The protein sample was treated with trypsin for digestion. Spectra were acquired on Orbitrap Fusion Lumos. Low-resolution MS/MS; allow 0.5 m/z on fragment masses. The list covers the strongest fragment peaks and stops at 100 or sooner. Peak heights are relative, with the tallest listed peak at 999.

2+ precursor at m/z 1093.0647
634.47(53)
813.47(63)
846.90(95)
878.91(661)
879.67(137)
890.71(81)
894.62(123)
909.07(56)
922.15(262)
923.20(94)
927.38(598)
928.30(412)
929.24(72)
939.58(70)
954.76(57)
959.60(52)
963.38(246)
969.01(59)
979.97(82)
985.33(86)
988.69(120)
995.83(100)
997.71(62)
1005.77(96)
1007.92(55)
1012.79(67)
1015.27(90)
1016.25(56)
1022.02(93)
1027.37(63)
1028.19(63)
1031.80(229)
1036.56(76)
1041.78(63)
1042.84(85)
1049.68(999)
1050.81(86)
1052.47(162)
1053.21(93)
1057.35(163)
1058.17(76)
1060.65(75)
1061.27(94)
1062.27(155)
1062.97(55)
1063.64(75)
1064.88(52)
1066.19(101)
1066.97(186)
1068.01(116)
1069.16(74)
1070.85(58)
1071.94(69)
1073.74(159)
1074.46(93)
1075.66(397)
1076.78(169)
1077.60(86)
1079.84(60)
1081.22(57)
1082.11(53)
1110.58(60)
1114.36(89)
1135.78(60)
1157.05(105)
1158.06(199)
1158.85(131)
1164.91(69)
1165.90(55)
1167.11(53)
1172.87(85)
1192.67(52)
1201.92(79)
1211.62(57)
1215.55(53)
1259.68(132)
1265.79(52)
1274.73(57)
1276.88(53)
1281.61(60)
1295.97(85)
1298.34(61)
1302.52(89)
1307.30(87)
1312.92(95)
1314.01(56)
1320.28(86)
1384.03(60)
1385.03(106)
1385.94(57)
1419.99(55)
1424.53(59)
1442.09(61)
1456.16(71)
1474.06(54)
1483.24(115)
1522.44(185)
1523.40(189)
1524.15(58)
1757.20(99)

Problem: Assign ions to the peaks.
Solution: y8 (894.62), y12 (1312.92), y17++ (878.91), y18++ (922.15), y20++ (1022.02), y10-NH3 (1049.68), y10-NH3 isotope (1050.81), y12 isotope (1314.01)

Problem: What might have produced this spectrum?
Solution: AATVSPGM[Oxidation]AAM[Oxidation]VATGAAFLFLR
Probability correct: 0.98

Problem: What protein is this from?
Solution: Uncharacterized protein (SELMODRAFT_447060, D8SWC1), residues 248 to 269.

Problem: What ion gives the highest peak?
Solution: The signal at m/z 1049.68 corresponds to y10-NH3, namely the last 10 residues (ATGAAFLFLR), charge 1+ after loss of ammonia.